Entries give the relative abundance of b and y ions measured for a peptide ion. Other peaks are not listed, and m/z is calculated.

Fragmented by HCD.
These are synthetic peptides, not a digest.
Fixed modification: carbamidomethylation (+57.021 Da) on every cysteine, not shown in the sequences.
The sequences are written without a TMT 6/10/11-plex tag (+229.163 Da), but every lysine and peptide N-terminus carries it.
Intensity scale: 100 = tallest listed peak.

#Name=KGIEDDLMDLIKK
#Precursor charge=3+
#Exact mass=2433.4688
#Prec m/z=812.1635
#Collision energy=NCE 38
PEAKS
- {367.270, 5%} <y2++>
- {376.276, 38%} <y1>
- {423.812, 8%} <y3++>
- {480.355, 100%} <y4++>
- {501.305, 20%} <b5++>
- {537.868, 7%} <y5++>
- {558.819, 47%} <b6++>
- {587.428, 21%} <b1>
- {603.388, 6%} <y6++>
- {615.361, 15%} <b7++>
- {659.930, 27%} <y7++>
- {680.881, 14%} <b8++>
- {717.444, 26%} <y8++>
- {733.534, 28%} <y2>
- {738.394, 54%} <b9++>
- {794.936, 17%} <b10++>
- {846.618, 12%} <y3>
- {959.702, 14%} <y4>
- {1001.603, 23%} <b5>
- {1030.107, 9%} <b12++>
- {1074.729, 12%} <y5>
- {1116.630, 34%} <b6>
- {1475.782, 18%} <b9>

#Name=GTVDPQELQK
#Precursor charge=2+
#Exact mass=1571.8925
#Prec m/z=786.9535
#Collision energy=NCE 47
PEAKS
- {287.192, 39%} <b1>
- {376.276, 44%} <y1>
- {388.239, 67%} <b2>
- {487.308, 31%} <b3>
- {504.334, 25%} <y2>
- {602.335, 100%} <b4>
- {617.418, 13%} <y3>
- {699.387, 3%} <b5>
- {746.461, 4%} <y4>
- {827.446, 4%} <b6>
- {956.489, 3%} <b7>
- {971.572, 5%} <y6>

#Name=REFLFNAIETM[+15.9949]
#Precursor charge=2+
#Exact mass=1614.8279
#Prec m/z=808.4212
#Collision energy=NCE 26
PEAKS
- {166.053, 18%} <y1>
- {267.101, 32%} <y2>
- {386.271, 2%} <b1>
- {396.144, 7%} <y3>
- {509.228, 6%} <y4>
- {515.314, 4%} <b2>
- {518.792, 7%} <b6++>
- {554.311, 28%} <b7++>
- {580.265, 3%} <y5>
- {610.853, 41%} <b8++>
- {662.382, 3%} <b3>
- {675.374, 100%} <b9++>
- {694.308, 2%} <y6>
- {725.898, 66%} <b10++>
- {775.466, 9%} <b4>
- {841.376, 3%} <y7>
- {922.535, 10%} <b5>
- {1036.578, 9%} <b6>
- {1107.615, 16%} <b7>
- {1220.699, 32%} <b8>
- {1349.741, 35%} <b9>
- {1450.789, 8%} <b10>

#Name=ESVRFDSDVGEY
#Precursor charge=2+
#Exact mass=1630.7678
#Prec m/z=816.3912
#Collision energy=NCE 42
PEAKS
- {182.081, 41%} <y1>
- {359.213, 40%} <b1>
- {446.245, 68%} <b2>
- {482.258, 67%} <b6++>
- {525.775, 6%} <b7++>
- {545.313, 51%} <b3>
- {583.288, 100%} <b8++>
- {632.822, 3%} <b9++>
- {661.333, 7%} <b10++>
- {701.414, 5%} <b4>
- {725.854, 4%} <b11++>
- {848.483, 3%} <b5>
- {963.510, 12%} <b6>
- {1050.542, 3%} <b7>
- {1087.469, 2%} <y9>
- {1165.569, 28%} <b8>
- {1273.570, 4%} <y11>
- {1321.659, 3%} <b10>

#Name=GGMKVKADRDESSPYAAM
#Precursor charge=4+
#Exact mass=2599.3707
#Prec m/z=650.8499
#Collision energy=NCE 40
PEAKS
- {150.058, 100%} <y1>
- {221.095, 35%} <y2>
- {287.192, 3%} <b1>
- {292.133, 1%} <y3>
- {416.759, 2%} <b4++>
- {430.284, 2%} <b6+++>
- {453.963, 1%} <b7+++>
- {466.294, 1%} <b5++>
- {475.254, 1%} <b3>
- {492.305, 16%} <b8+++>
- {544.339, 5%} <b9+++>
- {582.682, 26%} <b10+++>
- {625.696, 10%} <b11+++>
- {644.923, 3%} <b6++>
- {654.706, 12%} <b12+++>
- {683.717, 28%} <b13+++>
- {709.382, 5%} <y15+++>
- {716.068, 17%} <b14+++>
- {737.955, 14%} <b8++>
- {770.422, 21%} <b15+++>
- {794.101, 5%} <b16+++>
- {1025.072, 3%} <b13++>
- {1063.569, 8%} <y15++>

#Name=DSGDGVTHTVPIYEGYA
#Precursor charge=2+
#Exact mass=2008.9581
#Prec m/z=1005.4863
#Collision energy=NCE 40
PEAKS
- {253.118, 8%} <y2>
- {310.140, 4%} <y3>
- {345.197, 27%} <b1>
- {432.229, 10%} <b2>
- {489.251, 10%} <b3>
- {499.741, 32%} <b8++>
- {550.265, 34%} <b9++>
- {599.799, 3%} <b10++>
- {604.278, 100%} <b4>
- {648.325, 4%} <b11++>
- {661.299, 79%} <b5>
- {760.367, 90%} <b6>
- {761.365, 33%} <y14++>
- {812.383, 2%} <y7>
- {861.415, 94%} <b7>
- {998.474, 17%} <b8>
- {1099.522, 7%} <b9>
- {1198.590, 2%} <b10>

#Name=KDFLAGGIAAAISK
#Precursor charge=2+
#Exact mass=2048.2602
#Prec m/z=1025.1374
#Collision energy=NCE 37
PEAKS
- {376.276, 62%} <y1>
- {463.308, 80%} <y2>
- {574.347, 14%} <b7++>
- {576.392, 34%} <y3>
- {587.428, 37%} <b1>
- {630.889, 19%} <b8++>
- {647.429, 32%} <y4>
- {666.408, 39%} <b9++>
- {701.927, 33%} <b10++>
- {702.455, 100%} <b2>
- {718.466, 24%} <y5>
- {737.445, 28%} <b11++>
- {789.503, 30%} <y6>
- {793.987, 7%} <b12++>
- {849.523, 27%} <b3>
- {902.587, 6%} <y7>
- {959.609, 8%} <y8>
- {962.608, 36%} <b4>
- {1033.645, 24%} <b5>
- {1087.667, 20%} <y10>
- {1090.666, 10%} <b6>
- {1147.688, 20%} <b7>
- {1200.751, 5%} <y11>
- {1260.772, 14%} <b8>
- {1331.809, 13%} <b9>
- {1347.820, 15%} <y12>
- {1402.846, 12%} <b10>
- {1462.847, 5%} <y13>
- {1473.883, 10%} <b11>
- {1586.967, 6%} <b12>

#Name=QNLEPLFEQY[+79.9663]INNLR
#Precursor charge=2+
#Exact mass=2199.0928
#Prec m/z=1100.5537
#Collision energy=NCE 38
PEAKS
- {175.119, 29%} <y1>
- {288.203, 14%} <y2>
- {358.229, 48%} <b1>
- {402.246, 9%} <y3>
- {472.272, 57%} <b2>
- {516.289, 6%} <y4>
- {585.356, 39%} <b3>
- {714.398, 100%} <b4>
- {811.451, 9%} <b5>
- {924.535, 20%} <b6>
- {1000.461, 8%} <y7>
- {1071.604, 12%} <b7>
- {1200.646, 7%} <b8>
- {1276.572, 6%} <y9>
- {1486.709, 45%} <y11>

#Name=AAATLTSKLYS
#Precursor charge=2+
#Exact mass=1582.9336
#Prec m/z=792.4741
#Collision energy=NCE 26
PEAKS
- {301.207, 16%} <b1>
- {372.244, 13%} <b2>
- {443.282, 15%} <b3>
- {544.329, 13%} <b4>
- {601.879, 28%} <b8++>
- {657.413, 15%} <b5>
- {658.421, 74%} <b9++>
- {739.455, 14%} <y4>
- {739.953, 100%} <b10++>
- {758.461, 10%} <b6>
- {826.487, 14%} <y5>
- {845.493, 4%} <b7>
- {927.535, 21%} <y6>
- {1040.619, 12%} <y7>
- {1141.667, 17%} <y8>
- {1212.704, 15%} <y9>
- {1283.741, 19%} <y10>

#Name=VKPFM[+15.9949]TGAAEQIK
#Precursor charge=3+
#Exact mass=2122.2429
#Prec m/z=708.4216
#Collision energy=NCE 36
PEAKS
- {329.239, 28%} <b1>
- {343.752, 38%} <b2++>
- {376.276, 100%} <y1>
- {465.812, 31%} <b4++>
- {489.360, 52%} <y2>
- {539.330, 10%} <b5++>
- {589.854, 7%} <b6++>
- {617.418, 45%} <y3>
- {653.883, 14%} <b8++>
- {686.497, 28%} <b2>
- {689.402, 7%} <b9++>
- {746.461, 38%} <y4>
- {753.923, 7%} <b10++>
- {817.498, 34%} <y5>
- {888.535, 14%} <y6>
- {930.618, 7%} <b4>
- {945.557, 34%} <y7>
- {1046.604, 21%} <y8>
- {1747.982, 3%} <b12>